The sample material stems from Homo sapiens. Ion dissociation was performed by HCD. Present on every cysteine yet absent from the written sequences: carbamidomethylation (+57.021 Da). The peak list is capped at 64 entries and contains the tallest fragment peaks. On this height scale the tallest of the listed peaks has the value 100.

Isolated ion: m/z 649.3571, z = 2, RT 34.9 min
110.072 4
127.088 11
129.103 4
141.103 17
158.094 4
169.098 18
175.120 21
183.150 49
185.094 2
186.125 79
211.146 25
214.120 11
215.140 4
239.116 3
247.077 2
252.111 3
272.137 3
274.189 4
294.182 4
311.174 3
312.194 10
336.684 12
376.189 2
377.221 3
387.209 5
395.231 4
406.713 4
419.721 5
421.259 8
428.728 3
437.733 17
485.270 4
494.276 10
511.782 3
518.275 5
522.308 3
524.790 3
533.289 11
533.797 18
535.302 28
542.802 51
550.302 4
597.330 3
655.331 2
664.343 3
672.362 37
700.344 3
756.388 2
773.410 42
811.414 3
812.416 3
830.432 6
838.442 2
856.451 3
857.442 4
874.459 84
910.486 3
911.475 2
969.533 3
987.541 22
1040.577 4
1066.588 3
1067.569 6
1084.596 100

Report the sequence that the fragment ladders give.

The precursor has m/z 649.3571 and charge 2+, which gives a neutral mass of 1296.700 Da.

We read the y series from the C-terminus, starting from water plus a proton (19.018):
y1 175.120: +156.102 = R
y2 274.189: +99.069 = V
y3 421.259: +147.070 = F
y4 535.302: +114.043 = N
y5 672.362: +137.060 = H
y6 773.410: +101.048 = T
y7 874.459: +101.049 = T
y8 987.541: +113.082 = L/I
y9 1084.596: +97.055 = P
From the end of the y ladder to the whole peptide (MH+): 213.11 = a gap (could be G + R, or N + V, in either order)

b series, N-terminal end first, starting from the mass of a proton (1.007):
b2 214.120: +213.113 = a gap (could be G + R, or N + V, in either order)
b3 311.174: +97.054 = P

Putting the steps together: <gap 213.113>PLTTHNFVR. This is not a full sequence. Read L as L or I.

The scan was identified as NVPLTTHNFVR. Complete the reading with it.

Gap 213.113 -> NV (213.111)
Calculated mass 1296.694 Da; observed 1296.700 Da.

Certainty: 0.99
Interpreted peaks:
175.12 y1
274.19 y2
421.26 y3
535.30 y4
672.36 y5
336.68 y5^2
773.41 y6
387.21 y6^2
874.46 y7
437.73 y7^2
987.54 y8
494.28 y8^2
1084.60 y9
542.80 y9^2
214.12 b2
311.17 b3
158.09 y1-NH3
518.28 y4-NH3
655.33 y5-NH3
756.39 y6-NH3
856.45 y7-H2O
428.73 y7-H2O^2
969.53 y8-H2O
485.27 y8-H2O^2
1066.59 y9-H2O
1067.57 y9-NH3
533.80 y9-H2O^2
186.13 a2
183.15 internal PL-CO
211.15 internal PL
215.14 internal LT
239.12 internal TH
252.11 internal HN
294.18 internal PLT-H2O
312.19 internal PLT
550.30 internal PLTTH
664.34 internal PLTTHN
110.07 H immonium